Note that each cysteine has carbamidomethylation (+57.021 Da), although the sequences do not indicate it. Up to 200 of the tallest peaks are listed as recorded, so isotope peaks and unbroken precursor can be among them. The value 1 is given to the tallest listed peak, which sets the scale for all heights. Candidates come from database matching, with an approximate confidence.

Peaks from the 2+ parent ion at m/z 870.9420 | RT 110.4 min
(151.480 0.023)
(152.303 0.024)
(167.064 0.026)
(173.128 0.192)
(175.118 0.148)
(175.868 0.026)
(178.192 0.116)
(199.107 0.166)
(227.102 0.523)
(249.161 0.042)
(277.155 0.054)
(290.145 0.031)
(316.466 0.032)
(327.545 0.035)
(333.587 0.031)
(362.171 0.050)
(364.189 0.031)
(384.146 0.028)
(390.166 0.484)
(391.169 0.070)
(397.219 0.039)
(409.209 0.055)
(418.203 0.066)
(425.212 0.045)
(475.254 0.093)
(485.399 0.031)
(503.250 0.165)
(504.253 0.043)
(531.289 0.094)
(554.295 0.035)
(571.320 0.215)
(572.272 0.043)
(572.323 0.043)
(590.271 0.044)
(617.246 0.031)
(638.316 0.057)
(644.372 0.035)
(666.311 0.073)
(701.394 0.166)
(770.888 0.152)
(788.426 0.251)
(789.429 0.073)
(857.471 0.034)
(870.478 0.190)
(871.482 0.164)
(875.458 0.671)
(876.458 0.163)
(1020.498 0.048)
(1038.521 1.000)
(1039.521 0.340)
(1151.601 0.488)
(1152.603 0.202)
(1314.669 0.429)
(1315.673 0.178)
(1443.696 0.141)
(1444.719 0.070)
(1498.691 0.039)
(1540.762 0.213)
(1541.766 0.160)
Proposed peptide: SLPEYLYSSGLLQDR
ID confidence: near certain
Elemental formula: C78H121N19O26
Monoisotopic mass: 1739.8730 Da
Precursor error: -2.0 ppm
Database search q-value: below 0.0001
Protein match: Acyl-coenzyme A thioesterase MBLAC2 (MBLAC2, Q68D91)
Protein positions: 52-66
Taxon: Homo sapiens
Observed mass: 1739.869 Da
Residues whose order the peaks leave open: S1-L2
Fragment assignments:
y1	175.118
y2	290.145
y3	418.203
y4	531.289
y5	644.372
y6	701.394
y7	788.426
y8	875.458
y9	1038.521
y10	1151.601
y11	1314.669
y12	1443.696
y13	1540.762
y13^2	770.888
y9-H2O	1020.498
b4-H2O	409.209
b5-H2O	572.272
a2	173.128
int(PE-CO)	199.107
int(PE)	227.102
int(YL-CO)	249.161
int(YL)	277.155
int(LYS)	364.189
int(PEY)	390.166
int(LPEY)	503.250
int(PEYLY)	666.311
int(PEY) M+1	391.169
int(LPEY) M+1	504.253
y7 M+1	789.429
y8 M+1	876.458
y9 M+1	1039.521
y10 M+1	1152.603
y11 M+1	1315.673
y13 M+1	1541.766

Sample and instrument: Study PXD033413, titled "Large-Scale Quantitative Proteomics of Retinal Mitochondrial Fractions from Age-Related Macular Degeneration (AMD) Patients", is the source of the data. Sample species: Homo sapiens. Conditions of this sample: material: retinal pigment epithelium, organelle-enriched fraction; clinical group: early AMD (Minnesota Grading System stage 2). Cleavage enzyme: trypsin. Instrument = Orbitrap Fusion Lumos.